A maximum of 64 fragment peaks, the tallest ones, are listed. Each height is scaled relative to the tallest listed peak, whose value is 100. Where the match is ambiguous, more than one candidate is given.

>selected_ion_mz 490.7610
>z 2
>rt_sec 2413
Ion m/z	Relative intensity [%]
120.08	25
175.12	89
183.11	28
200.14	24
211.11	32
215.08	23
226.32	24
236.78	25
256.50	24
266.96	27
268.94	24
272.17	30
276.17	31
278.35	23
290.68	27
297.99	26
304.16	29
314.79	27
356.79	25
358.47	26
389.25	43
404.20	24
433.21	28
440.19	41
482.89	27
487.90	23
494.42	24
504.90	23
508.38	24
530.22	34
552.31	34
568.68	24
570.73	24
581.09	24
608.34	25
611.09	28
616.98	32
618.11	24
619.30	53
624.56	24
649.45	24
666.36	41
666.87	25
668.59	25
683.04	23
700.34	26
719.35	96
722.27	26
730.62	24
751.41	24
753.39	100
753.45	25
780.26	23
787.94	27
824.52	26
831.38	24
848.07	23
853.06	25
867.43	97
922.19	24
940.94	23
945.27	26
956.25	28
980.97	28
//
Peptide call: LNSNYITR (prob. 99%)
Chemical formula: C42H69N13O14
Mass error: -1.3 ppm
Explained intensity: 24%
Bonds covered: 7 of 7
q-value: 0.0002
From protein: Uncharacterized protein (CHLRE_06g302700v5, A0A2K3DR45)
Protein positions: 524-531
Organism: Chlamydomonas reinhardtii
Measured neutral mass: 979.507 Da
Order not shown by the fragments: none
Peak identities:
m/z 175.12: y1
m/z 200.14: a2
m/z 211.11: b2-17
m/z 276.17: y2
m/z 389.25: y3
m/z 552.31: y4
m/z 666.36: y5
m/z 753.39: y6
m/z 867.43: y7

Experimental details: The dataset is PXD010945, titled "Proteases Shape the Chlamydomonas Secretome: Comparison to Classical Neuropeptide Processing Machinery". Source organism: Chlamydomonas reinhardtii. Soluble secretome of mating Chlamydomonas reinhardtii gametes (plus and minus mixed) was analysed to find proteases and cleaved extracellular matrix proteins such as pherophorins. Proteins were fractionated by SDS-PAGE gel slices and identified by LC-MS/MS. Runs are replicate secretome preparations without a comparison between conditions. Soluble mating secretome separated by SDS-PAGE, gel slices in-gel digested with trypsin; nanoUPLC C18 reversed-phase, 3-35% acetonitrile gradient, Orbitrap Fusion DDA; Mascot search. Recorded for this sample: material: soluble secretome of mating gametes; extract: SDS-PAGE gel slice, tryptic digest. Protease used: trypsin. Data were collected on Orbitrap Fusion.